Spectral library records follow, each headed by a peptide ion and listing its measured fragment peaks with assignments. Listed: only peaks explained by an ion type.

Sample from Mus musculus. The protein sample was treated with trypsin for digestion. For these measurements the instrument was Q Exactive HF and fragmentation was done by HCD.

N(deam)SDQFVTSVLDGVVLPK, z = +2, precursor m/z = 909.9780
120.081   32 <imm. F>
129.102   36 <y1-H2O+>
130.086   15 <y1-NH3+>
147.113   24 <y1+>
157.097   11 <internal GV>
173.129   18 <internal VT-CO>
175.072   14 <a2+>
183.150   14 <internal LP-CO>
185.056   9 <b2-H2O+>
201.124   25 <internal VT>
203.066   22 <b2+>
211.145   11 <internal LP>
226.155   23 <y2-H2O+>
229.119   9 <internal LD>
244.093   39 <internal DQ>
244.165   100 <y2+>
272.124   27 <internal DGV>
276.135   12 <internal QF>
300.083   24 <b3-H2O+>
318.094   17 <b3+>
331.124   11 <internal SDQ>
357.250   41 <y3+>
371.194   10 <internal DGVV>
391.160   11 <internal DQF>
428.141   13 <b4-H2O+>
446.152   33 <b4+>
456.317   16 <y4+>
576.200   11 <b5-NH3+>
593.219   40 <b5+>
612.409   26 <y6+>
692.294   9 <b6+>
727.442   9 <y7+>
840.522   22 <y8+>
939.584   8 <y9+>
1026.616   9 <y10+>
1027.626   10 <y10+ iso1>
1127.664   43 <y11+>
1226.742   10 <y12+>
1227.742   11 <y12+ iso1>
Confidence: 0.98